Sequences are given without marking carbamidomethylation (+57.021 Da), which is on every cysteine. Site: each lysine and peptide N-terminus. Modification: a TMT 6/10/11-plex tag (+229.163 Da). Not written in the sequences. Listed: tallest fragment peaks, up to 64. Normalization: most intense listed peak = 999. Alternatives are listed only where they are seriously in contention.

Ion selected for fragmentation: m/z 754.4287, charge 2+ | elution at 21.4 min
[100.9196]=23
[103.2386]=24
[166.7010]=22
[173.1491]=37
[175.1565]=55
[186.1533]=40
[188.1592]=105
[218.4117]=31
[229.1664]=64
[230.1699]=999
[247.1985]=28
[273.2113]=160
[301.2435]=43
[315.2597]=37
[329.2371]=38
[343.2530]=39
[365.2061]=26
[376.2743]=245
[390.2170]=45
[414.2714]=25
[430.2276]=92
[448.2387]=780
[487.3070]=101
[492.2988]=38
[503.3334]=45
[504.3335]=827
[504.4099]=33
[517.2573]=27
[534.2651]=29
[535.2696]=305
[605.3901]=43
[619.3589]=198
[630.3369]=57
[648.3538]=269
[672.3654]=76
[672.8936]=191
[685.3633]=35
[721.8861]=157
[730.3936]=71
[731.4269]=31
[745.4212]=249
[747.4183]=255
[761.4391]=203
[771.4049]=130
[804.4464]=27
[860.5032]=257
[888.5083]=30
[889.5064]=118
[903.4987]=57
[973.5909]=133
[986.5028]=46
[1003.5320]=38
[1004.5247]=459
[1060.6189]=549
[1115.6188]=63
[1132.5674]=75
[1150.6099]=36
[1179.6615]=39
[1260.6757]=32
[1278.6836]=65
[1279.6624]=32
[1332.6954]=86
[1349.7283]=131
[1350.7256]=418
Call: W[Dioxidation]SLLQDQK - very likely, 90%
Formula: C62[13C]8H112N14[15N]2O20; Monoisotopic mass: 1506.8448 Da; Intensity explained: 65%; Bonds covered: 7 of 7; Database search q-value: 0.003; Observed mass: 1506.843 Da
Matched peaks: y1 376.2743, y2 504.3335, y3 619.3589, y4 747.4183, y5 860.5032, y6 973.5909, y7 1060.6189, b1 448.2387, b2 535.2696, b3 648.3538, b4 761.4391, b6 1004.5247, y4-NH3 730.3936, y4-H2O 2+ 365.2061, b2-H2O 517.2573, precursor-H2O 2+ 745.4212, intact tag 230.1699

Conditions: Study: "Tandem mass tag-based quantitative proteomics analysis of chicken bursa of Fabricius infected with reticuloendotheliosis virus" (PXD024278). organism=Gallus gallus. Conditions of this sample: strain: specific-pathogen-free chicken; material: bursa of Fabricius; fraction: 5. The protein sample was treated with trypsin for digestion. For these measurements the instrument was Q Exactive Plus and fragmentation was done by HCD.